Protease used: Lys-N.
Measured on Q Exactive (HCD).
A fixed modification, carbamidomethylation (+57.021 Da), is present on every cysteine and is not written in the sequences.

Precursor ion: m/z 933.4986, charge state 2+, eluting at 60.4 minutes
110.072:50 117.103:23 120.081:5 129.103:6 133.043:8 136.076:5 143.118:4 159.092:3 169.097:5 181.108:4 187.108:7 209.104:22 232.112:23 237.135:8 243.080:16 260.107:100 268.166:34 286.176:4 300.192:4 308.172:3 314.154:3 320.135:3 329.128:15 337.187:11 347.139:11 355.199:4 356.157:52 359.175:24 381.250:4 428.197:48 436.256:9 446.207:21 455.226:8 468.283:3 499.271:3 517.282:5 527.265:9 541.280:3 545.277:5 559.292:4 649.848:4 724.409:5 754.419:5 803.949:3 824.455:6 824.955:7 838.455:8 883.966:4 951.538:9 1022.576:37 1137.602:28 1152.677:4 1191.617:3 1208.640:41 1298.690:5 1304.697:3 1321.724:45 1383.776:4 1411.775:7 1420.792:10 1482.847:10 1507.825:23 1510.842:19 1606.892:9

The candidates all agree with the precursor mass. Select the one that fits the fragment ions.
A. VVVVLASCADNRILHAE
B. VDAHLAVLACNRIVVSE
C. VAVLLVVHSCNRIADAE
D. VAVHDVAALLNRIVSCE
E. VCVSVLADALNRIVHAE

Candidate E.

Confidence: 99%
Peak labels:
| m/z | ion |
|---|---|
| 110.072 | immonium H |
| 133.043 | immonium C(cam) |
| 169.097 | internal-VS-H2O |
| 181.108 | internal-HA-CO |
| 187.108 | internal-VS |
| 209.104 | internal-HA |
| 232.112 | a2 |
| 237.135 | internal-VH |
| 260.107 | b2 |
| 268.166 | internal-VSV-H2O |
| 286.176 | internal-VSV |
| 300.192 | internal-SVL |
| 308.172 | internal-VHA |
| 329.128 | internal-CVS-H2O |
| 347.139 | internal-CVS |
| 356.157 | y3 |
| 359.175 | b3 |
| 428.197 | b4-H2O |
| 446.207 | b4 |
| 455.226 | y4 |
| 517.282 | a5 |
| 527.265 | b5-H2O |
| 545.277 | b5 |
| 649.848 | b12²⁺ |
| 724.409 | y6 |
| 754.419 | y14²⁺ |
| 803.949 | y15²⁺ |
| 824.455 | b15²⁺ |
| 824.955 | b15²⁺ iso1 |
| 838.455 | y7 |
| 883.966 | y16²⁺ |
| 951.538 | y8 |
| 1022.576 | y9 |
| 1137.602 | y10 |
| 1191.617 | y11-NH3 |
| 1208.640 | y11 |
| 1298.690 | b12 |
| 1304.697 | y12-NH3 |
| 1321.724 | y12 |
| 1383.776 | a13 |
| 1411.775 | b13 |
| 1420.792 | y13 |
| 1482.847 | a14 |
| 1507.825 | y14 |
| 1510.842 | b14 |
| 1606.892 | y15 |